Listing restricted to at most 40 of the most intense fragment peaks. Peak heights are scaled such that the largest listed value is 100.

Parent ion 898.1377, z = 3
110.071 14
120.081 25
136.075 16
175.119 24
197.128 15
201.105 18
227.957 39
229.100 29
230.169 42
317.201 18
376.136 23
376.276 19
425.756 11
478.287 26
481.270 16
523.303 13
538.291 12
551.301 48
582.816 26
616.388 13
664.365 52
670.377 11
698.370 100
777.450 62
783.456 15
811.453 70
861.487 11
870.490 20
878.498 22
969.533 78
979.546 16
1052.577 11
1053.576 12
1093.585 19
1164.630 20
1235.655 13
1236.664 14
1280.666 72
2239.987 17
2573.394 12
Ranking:
* [+229.1629]-TFWLTTNAAIPM[+15.9949]MPVENIEIR (prob. 0.60)
* [+229.1629]-TFWLTTNAAIPMM[+15.9949]PVENIEIR (prob. 0.40)
Same sequence; the site is what is uncertain.
Neutral mass: 2691.391 Da
Peak identities (top candidate): y1+ (175.119) | y8+ (969.533) | b2+ (478.287) | b3+ (664.365) | b4+ (777.450) | b5+ (878.498) | b6+ (979.546) | b7+ (1093.585) | b8+ (1164.630) | b9+ (1235.655) | y11-CH4SO+ (1280.666) | int PM[+15.9949]M (376.136) | imm F (120.081) | cleaved tag (230.169) | b9+ isotope (1236.664)

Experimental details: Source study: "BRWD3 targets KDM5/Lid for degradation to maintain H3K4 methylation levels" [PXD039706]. The sample analysed here came from Drosophila melanogaster. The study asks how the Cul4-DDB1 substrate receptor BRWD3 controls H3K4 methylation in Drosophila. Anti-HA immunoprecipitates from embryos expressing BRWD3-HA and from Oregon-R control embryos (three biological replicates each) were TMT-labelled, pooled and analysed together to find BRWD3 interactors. Experimental condition: material: embryos; time: 18-24 h after egg laying; extract: anti-HA immunoprecipitation; mixed conditions: BRWD3-HA IP and Oregon-R control IP, 3 replicates each. The digestion used trypsin. The fragmentation method was HCD, and the measurements were made on Orbitrap Fusion.